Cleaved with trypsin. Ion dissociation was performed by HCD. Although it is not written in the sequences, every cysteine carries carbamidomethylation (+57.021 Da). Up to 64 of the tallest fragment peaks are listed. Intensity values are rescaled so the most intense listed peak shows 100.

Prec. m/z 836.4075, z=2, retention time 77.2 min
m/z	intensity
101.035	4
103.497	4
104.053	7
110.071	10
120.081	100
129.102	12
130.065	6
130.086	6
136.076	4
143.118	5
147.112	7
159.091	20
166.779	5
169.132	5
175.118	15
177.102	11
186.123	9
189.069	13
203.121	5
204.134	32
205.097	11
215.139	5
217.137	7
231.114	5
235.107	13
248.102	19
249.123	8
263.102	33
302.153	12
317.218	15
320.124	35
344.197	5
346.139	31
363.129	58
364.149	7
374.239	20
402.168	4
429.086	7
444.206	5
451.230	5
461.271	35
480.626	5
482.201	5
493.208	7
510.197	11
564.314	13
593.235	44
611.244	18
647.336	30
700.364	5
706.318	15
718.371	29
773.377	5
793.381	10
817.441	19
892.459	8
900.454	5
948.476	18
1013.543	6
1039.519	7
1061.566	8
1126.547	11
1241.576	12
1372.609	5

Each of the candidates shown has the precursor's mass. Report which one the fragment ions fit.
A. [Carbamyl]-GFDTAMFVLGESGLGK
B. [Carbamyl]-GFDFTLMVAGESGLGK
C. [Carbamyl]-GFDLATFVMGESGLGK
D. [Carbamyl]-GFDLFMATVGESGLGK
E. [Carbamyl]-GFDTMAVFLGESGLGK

B fits best. b and y ions matched: 9 for A, 15 for B, 9 for C, 9 for D and 9 for E.

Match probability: 99%
Assignments: b1 at 101.035 | imm M at 104.053 | imm F at 120.081 | y1-H2O at 129.102 | y1-NH3 at 130.086 | y1 at 147.112 | y2-H2O at 186.123 | int MV-CO at 203.121 | y2 at 204.134 | int TL at 215.139 | int MV at 231.114 | int FD-CO at 235.107 | b2 at 248.102 | int FT at 249.123 | int FD at 263.102 | int MVA at 302.153 | y3 at 317.218 | int LMV at 344.197 | int DFT-H2O at 346.139 | b3 at 363.129 | int DFT at 364.149 | y4 at 374.239 | y5 at 461.271 | a4 at 482.201 | b4 at 510.197 | b5-H2O at 593.235 | b5 at 611.244 | y7 at 647.336 | y8-H2O at 700.364 | b6-H2O at 706.318 | y8 at 718.371 | y9 at 817.441 | y10 at 948.476 | y11 at 1061.566